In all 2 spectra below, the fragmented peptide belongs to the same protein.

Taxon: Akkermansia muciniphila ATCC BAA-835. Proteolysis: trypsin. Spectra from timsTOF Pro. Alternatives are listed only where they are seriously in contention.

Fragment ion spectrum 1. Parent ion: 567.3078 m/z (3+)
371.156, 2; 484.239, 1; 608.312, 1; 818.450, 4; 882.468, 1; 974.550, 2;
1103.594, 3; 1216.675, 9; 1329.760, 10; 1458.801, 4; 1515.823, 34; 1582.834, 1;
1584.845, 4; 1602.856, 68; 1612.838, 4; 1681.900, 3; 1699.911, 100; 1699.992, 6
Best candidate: PSGEIIERPITANFR
Confidence: 99%
Lower-ranked matches: none
Fragment annotation: {"371.16": "b4", "484.24": "b5", "608.31": "y5", "818.45": "y7", "882.47": "b8", "974.55": "y8", "1103.59": "y9", "1216.68": "y10", "1329.76": "y11", "1458.80": "y12", "1515.82": "y13", "1584.85": "y14-H2O", "1602.86": "y14", "1699.91": "p"}

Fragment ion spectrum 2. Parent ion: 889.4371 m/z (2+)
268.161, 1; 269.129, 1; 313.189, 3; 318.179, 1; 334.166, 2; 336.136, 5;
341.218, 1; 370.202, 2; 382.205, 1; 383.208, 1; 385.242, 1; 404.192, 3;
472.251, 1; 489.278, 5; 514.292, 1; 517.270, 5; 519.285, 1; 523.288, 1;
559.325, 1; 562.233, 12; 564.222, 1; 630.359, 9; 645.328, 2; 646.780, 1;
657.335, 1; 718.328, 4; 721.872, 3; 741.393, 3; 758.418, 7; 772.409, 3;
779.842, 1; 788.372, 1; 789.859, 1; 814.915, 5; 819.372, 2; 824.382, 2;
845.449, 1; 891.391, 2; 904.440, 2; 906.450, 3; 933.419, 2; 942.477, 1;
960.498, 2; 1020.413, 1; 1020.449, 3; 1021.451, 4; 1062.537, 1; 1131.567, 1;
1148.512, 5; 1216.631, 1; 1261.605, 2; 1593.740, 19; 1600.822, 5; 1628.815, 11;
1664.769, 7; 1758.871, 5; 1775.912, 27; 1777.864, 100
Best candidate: LAQGFLQSNTRPEWM
Confidence: 99%
Lower-ranked matches: none
Fragment annotation: {"313.19": "b3", "318.18": "internal GFL", "336.14": "y2", "370.20": "b4", "404.19": "internal AQGF", "489.28": "a5", "517.27": "b5", "562.23": "y4", "630.36": "b6", "718.33": "y5", "721.87": "b13 2+", "741.39": "b7-NH3", "758.42": "b7", "788.37": "y13-H2O 2+", "814.92": "b14 2+", "819.37": "y6", "824.38": "y14-NH3 2+", "845.45": "b8", "933.42": "y7", "942.48": "b9-NH3", "1020.45": "y8", "1148.51": "y9", "1216.63": "b11", "1261.61": "y10", "1593.74": "y13", "1600.82": "a14", "1628.82": "b14", "1664.77": "y14", "1777.86": "p"}

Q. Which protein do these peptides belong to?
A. DNA-directed RNA polymerase subunit beta' (rpoC, B2UQY1).

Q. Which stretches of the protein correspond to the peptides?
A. LAQGFLQSNTRPEWM (227-241), PSGEIIERPITANFR (752-766).

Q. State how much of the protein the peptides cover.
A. The protein has 1398 residues and they cover 30 of them (2%).